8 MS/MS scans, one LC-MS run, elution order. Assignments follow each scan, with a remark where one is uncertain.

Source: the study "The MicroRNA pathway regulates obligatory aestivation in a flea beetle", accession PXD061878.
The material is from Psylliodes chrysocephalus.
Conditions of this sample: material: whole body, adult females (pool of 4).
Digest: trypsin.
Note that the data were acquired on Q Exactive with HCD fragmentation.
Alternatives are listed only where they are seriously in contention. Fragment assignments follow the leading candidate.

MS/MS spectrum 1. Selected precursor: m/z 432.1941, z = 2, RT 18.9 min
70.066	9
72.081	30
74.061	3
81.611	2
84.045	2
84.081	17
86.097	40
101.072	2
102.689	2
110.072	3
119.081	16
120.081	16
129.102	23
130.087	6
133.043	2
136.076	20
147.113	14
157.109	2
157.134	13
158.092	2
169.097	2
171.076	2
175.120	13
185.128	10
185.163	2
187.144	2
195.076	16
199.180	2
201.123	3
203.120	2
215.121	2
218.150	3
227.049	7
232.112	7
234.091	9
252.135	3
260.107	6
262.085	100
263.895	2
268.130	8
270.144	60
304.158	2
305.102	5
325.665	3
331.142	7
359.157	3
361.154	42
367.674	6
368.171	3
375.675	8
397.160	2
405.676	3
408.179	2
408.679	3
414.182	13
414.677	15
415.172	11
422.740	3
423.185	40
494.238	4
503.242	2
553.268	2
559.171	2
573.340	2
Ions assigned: -
Ranking: unassigned

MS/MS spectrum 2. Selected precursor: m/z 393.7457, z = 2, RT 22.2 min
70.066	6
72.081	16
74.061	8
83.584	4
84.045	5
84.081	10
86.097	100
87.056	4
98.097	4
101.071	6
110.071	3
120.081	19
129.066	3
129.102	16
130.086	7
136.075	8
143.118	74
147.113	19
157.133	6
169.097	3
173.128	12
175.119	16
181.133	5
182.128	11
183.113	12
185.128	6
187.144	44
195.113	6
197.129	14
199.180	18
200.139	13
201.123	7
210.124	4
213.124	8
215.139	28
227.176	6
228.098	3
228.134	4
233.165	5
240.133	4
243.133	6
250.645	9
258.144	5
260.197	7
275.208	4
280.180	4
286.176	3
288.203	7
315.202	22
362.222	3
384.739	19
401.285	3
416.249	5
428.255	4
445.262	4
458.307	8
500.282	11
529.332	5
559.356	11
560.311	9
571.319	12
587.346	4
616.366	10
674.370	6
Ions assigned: 86.097 [imm. L/I], 87.056 [imm. N], 175.119 [y1+], 200.139 [a2+], 210.124 [b2-H2O+], 228.134 [b2+], 280.180 [y5++], 288.203 [y2+], 384.739 [parent-H2O++], 401.285 [y3+], 559.356 [y5+]
Ranking:
- LNASLIR (confidence 15%)
- IGSAVALR (confidence 15%)

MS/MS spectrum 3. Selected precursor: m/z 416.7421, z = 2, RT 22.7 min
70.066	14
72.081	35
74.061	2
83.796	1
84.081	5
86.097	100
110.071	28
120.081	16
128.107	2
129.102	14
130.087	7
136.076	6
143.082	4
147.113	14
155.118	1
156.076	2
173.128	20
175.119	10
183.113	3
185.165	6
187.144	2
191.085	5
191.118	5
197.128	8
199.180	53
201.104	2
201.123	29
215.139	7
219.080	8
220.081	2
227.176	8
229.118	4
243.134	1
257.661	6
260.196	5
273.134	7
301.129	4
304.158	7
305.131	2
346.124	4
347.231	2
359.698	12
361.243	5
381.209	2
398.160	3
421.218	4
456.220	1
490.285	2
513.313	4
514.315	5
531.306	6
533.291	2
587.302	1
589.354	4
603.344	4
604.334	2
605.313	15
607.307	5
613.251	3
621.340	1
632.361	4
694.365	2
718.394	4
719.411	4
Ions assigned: 72.081 [imm. V], 74.061 [imm. T], 84.081 [imm. K-NH3], 86.097 [imm. L/I], 129.102 [y1-H2O+], 130.087 [y1-NH3+], 147.113 [y1+], 173.128 [a2+], 183.113 [b2-H2O+], 201.123 [b2+], 347.231 [y3+], 533.291 [y5+], 632.361 [y6+]
Ranking:
- VTVADLSK (confidence 50%)

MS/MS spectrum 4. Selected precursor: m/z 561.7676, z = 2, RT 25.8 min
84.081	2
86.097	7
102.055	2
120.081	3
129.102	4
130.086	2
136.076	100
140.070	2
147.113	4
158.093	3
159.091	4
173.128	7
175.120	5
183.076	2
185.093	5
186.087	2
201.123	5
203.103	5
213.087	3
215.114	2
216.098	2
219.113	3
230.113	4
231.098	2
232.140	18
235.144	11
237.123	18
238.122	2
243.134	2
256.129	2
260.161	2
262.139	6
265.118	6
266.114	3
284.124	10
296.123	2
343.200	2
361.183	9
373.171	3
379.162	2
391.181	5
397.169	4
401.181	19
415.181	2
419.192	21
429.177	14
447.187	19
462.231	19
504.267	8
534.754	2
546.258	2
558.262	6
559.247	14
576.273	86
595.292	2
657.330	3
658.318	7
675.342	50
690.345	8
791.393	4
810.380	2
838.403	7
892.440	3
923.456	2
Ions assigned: 84.081 [imm. K-NH3], 86.097 [imm. L/I], 102.055 [a1+], 129.102 [y1-H2O+], 130.086 [y1-NH3+], 147.113 [y1+], 159.091 [imm. W], 203.103 [a2+], 213.087 [b2-H2O+], 231.098 [b2+], 262.139 [y2+], 373.171 [y3-H2O+], 391.181 [y3+], 415.181 [b4-H2O+], 504.267 [y4+], 690.345 [y5+], 791.393 [y6+], 892.440 [y7+]
Ranking:
- ETTTWIEDK (confidence 90%)

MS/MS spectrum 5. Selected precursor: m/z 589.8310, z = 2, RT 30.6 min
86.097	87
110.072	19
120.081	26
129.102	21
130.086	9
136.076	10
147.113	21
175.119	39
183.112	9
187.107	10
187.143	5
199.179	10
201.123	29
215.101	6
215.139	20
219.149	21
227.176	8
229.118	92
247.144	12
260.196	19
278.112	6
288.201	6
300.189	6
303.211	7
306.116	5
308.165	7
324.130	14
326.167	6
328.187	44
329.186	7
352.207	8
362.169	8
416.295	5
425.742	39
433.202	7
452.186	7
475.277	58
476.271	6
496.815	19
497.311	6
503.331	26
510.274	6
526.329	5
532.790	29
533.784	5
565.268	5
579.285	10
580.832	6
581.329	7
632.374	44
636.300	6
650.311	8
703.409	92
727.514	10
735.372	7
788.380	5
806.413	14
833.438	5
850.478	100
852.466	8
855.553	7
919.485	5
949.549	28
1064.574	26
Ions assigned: 86.097 [imm. L/I], 120.081 [imm. F], 175.119 [y1+], 187.107 [internal DV-CO], 201.123 [a2+], 215.101 [internal DV], 219.149 [internal VF-CO], 229.118 [b2+], 247.144 [internal VF], 300.189 [a3+], 303.211 [y2+], 328.187 [b3+], 352.207 [y6++], 362.169 [internal DVF], 416.295 [y3+], 425.742 [y7++], 475.277 [y8++], 503.331 [y4+], 532.790 [y9++], 632.374 [y5+], 703.409 [y6+], 850.478 [y7+], 949.549 [y8+], 1064.574 [y9+]
Ranking:
- IDVFAESIKR picked at isotope +1 (confidence 90%)

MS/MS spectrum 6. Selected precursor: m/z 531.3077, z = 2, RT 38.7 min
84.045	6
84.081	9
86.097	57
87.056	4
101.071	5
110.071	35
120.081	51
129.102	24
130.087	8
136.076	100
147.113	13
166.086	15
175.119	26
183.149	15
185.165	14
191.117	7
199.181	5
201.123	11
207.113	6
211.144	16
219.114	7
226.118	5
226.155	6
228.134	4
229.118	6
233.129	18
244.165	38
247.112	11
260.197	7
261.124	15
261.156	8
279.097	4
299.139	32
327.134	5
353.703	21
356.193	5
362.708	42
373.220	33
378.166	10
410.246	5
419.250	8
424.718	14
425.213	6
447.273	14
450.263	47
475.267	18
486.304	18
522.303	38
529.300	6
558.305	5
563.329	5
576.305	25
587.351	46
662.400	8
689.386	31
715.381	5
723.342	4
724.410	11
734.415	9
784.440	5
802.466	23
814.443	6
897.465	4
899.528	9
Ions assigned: 84.045 [a1+], 86.097 [imm. L/I], 101.071 [imm. Q], 110.071 [imm. H], 175.119 [y1+], 183.149 [internal LP-CO], 207.113 [b2-H2O+], 211.144 [internal LP], 353.703 [y6-H2O++], 356.193 [y3-NH3+], 362.708 [y6++], 373.220 [y3+], 410.246 [y7-H2O++], 419.250 [y7++], 447.273 [a4+], 475.267 [b4+], 486.304 [y4+], 522.303 [parent-H2O++], 558.305 [b5-H2O+], 587.351 [y5+], 724.410 [y6+]
Ranking:
- [-17.0265]-QLLHTLPTR (confidence 90%)

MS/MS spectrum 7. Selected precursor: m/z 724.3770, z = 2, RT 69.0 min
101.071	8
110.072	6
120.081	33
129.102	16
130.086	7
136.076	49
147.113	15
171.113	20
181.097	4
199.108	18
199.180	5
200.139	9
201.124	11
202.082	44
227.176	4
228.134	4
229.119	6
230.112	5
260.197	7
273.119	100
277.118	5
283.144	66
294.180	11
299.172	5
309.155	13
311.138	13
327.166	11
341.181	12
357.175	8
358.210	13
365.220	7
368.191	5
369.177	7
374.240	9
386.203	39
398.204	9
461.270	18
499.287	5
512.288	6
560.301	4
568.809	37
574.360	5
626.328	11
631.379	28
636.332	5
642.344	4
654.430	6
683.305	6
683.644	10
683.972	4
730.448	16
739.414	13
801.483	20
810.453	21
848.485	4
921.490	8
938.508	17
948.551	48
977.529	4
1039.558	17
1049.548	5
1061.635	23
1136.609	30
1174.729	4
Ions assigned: -
Ranking: unassigned
Seems to contain ions of: SNALIFAVGLSNLK, 2+, precursor 723.92. Ions: 147.113 [y1+], 202.082 [b2+], 260.197 [y2+], 273.119 [b3+], 374.240 [y3+], 386.203 [b4+], 461.270 [y4+], 499.287 [b5+], 631.379 [y6+], 730.448 [y7+], 801.483 [y8+], 948.551 [y9+], 1061.635 [y10+]

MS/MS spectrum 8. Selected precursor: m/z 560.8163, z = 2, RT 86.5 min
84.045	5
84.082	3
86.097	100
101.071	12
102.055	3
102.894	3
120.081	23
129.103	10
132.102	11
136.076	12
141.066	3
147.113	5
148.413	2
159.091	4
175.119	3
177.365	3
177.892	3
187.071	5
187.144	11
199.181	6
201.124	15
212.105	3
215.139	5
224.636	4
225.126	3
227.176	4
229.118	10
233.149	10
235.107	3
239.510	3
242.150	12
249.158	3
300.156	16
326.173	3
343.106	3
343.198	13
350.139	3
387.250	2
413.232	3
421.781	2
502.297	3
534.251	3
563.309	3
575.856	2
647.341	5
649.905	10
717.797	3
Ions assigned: 84.045 [imm. Q-NH3], 86.097 [imm. L/I], 101.071 [imm. Q], 132.102 [y1+], 136.076 [imm. Y], 187.071 [b2+], 199.181 [internal LI-CO], 201.124 [internal DL-CO], 215.139 [y2-H2O+], 227.176 [internal LI], 229.118 [internal DL], 233.149 [y2+], 235.107 [internal AY], 242.150 [internal LQ], 300.156 [b3+], 343.198 [y3-H2O+], 647.341 [b6+]
Ranking:
- ADLIAYLQTI (confidence 85%)